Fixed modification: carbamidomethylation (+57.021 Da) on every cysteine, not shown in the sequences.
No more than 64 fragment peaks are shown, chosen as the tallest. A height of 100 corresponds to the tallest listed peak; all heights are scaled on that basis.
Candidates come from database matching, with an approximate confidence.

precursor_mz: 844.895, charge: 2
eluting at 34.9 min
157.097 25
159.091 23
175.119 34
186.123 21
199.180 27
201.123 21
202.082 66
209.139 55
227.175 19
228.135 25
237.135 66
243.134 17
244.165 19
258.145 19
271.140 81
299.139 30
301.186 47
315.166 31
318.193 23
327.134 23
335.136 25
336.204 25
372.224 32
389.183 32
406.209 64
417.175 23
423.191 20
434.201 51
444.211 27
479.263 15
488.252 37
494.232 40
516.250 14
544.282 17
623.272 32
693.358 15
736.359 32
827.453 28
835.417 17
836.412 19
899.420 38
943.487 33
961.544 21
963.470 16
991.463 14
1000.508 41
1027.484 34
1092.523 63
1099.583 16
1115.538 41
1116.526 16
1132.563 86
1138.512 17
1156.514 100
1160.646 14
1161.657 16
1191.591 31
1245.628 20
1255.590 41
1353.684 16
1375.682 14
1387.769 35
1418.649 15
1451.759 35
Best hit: VGNYVEQYIEAM[Oxidation]EK
Est. probability: 99%
Molecular formula: C74H113N17O26S
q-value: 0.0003
Residues whose order the peaks leave open: V1-G2, M12-K14
Labelled peaks:
m/z 423.191: y3
m/z 494.232: y4
m/z 623.272: y5
m/z 736.359: y6
m/z 899.420: y7
m/z 1027.484: y8
m/z 1156.514: y9
m/z 1255.590: y10
m/z 1418.649: y11
m/z 157.097: b2
m/z 271.140: b3
m/z 434.201: b4
m/z 258.145: y2-H2O
m/z 835.417: y7-CH4SO
m/z 1092.523: y9-CH4SO
m/z 1138.512: y9-H2O
m/z 1191.591: y10-CH4SO
m/z 417.175: b4-NH3
m/z 516.250: b5-NH3
m/z 406.209: a4
m/z 335.136: int. GNY
Probable co-eluting peptide: SNIELPENVDVFGQK (2+, m/z 844.93): b2 202.082, b3 315.166, b4 444.211, y4 479.263, y6 693.358, y10 1132.563

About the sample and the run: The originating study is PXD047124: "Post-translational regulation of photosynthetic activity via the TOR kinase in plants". The material is from Nicotiana benthamiana. Sample details: material: leaf; treatment: biotin labelling; time: 2 h; extract: streptavidin enrichment of biotinylated proteins. Enzyme: trypsin. The fragmentation method was HCD, and the measurements were made on Q Exactive.